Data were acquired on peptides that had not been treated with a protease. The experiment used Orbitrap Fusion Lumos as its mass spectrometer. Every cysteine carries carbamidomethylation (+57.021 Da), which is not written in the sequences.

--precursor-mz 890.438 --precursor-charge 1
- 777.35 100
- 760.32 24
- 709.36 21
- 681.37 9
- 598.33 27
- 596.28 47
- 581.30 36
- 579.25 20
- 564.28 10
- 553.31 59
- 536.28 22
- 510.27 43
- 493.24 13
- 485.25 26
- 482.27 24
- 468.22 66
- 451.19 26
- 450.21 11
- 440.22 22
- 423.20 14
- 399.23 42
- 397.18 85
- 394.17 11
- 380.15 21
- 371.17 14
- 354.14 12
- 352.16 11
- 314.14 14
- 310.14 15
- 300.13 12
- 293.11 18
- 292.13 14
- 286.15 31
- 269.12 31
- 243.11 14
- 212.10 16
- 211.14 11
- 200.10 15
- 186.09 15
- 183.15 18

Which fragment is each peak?
y_8 777.35 | int(PGGGQ) 397.18 | int(PGGGQA) 468.22 | a_7 553.31 | b_6 510.27 | b_7 581.30 | int(PGGG) 269.12 | y_8-NH3 760.32 | a_6 482.27 | b_8 709.36 | a_2 183.15 | int(PGG) 212.10 | y_2 310.14 | y_2-H2O 292.13 | int(GGQ) 243.11 | int(GGQA) 314.14 | b_6-NH3 493.24 | int(GGGQ) 300.13 | b_2 211.14 | b_7-NH3 564.28 | a_8 681.37

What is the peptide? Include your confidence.
1. LPGGGQAQY	99%